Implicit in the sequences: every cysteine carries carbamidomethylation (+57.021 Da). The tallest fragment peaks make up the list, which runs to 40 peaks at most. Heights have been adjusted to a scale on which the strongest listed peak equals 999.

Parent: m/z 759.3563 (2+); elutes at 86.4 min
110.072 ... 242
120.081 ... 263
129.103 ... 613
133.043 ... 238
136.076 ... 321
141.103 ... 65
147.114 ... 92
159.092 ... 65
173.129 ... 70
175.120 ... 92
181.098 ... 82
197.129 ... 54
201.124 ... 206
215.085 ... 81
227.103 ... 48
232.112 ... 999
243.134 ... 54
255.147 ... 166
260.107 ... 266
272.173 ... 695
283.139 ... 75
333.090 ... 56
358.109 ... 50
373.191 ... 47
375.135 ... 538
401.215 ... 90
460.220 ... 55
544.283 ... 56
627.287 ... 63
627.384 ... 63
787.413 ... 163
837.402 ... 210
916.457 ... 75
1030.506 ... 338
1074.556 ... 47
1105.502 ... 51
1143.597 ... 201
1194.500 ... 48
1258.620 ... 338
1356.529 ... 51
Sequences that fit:
1. CVDINECLLEPR - confident, 99%
Modifications: only the fixed ones | Molecular formula: C62H104N18O22S2 | Calculated monoisotopic mass: 1516.7014 Da | Mass error: -2.2 ppm | Explained intensity: 60% | Cleavages seen: 9 of 11 | Protein match: Fibrillin-1 (FBN1, P35555) | Location: 1971-1982 | Organism: Homo sapiens | Precursor neutral mass: 1516.698 Da
Fragment annotation: a2 232.112; y2 272.173; b3 375.135; y8 1030.506; y10 1258.620; b2 260.107; a1 133.043; y9 1143.597; y2-NH3 255.147; y6 787.413; y1 175.120; y3 401.215; y7 916.457; y5 627.384; int LE 243.134; int EP 227.103

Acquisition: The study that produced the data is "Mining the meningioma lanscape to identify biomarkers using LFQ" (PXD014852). The sample comes from Homo sapiens. Conditions of this sample: material: brain tumor tissue; clinical group: meningioma. Protease: trypsin. Which instrument and fragmentation? Q Exactive and HCD.